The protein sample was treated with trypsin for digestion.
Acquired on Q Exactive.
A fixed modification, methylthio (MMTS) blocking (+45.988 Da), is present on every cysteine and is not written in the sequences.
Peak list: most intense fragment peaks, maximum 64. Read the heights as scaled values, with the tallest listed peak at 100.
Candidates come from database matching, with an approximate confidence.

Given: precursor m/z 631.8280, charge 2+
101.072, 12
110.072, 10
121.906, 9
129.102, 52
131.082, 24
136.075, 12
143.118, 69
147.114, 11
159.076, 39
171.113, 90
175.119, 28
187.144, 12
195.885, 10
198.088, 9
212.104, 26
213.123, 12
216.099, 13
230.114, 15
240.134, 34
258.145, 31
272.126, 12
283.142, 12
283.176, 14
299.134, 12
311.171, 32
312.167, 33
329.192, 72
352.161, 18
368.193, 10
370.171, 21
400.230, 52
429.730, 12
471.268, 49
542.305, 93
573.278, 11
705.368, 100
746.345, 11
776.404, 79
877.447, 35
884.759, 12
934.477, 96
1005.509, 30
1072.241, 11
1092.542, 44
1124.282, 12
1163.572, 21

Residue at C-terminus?
Arginine, i.e. R.

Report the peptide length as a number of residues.
14 residues long.

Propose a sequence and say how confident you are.
VASAGTAYAAAPGR
Reliability: 99%

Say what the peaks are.
* 131.082 = internal AS-CO
* 136.075 = imm. Y
* 143.118 = a2
* 159.076 = internal AS
* 171.113 = b2
* 175.119 = y1
* 198.088 = internal SAG-H2O
* 212.104 = internal ASA-H2O
* 216.099 = internal SAG
* 230.114 = internal ASA
* 240.134 = b3-H2O
* 258.145 = b3
* 311.171 = b4-H2O
* 312.167 = y3-NH3
* 329.192 = y3
* 368.193 = b5-H2O
* 400.230 = y4
* 471.268 = y5
* 542.305 = y6
* 705.368 = y7
* 776.404 = y8
* 877.447 = y9
* 1005.509 = y11
* 1092.542 = y12
* 1163.572 = y13

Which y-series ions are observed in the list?
y1, y3, y4, y5, y6, y7, y8, y9, y11, y12 and y13.

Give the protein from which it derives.
RNA-binding protein squid-like (LOC103506472, A0A1S3CWC7), residues 197 to 210.

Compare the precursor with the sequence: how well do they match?
Against the calculated m/z of 631.8280, the error is 0.0 ppm.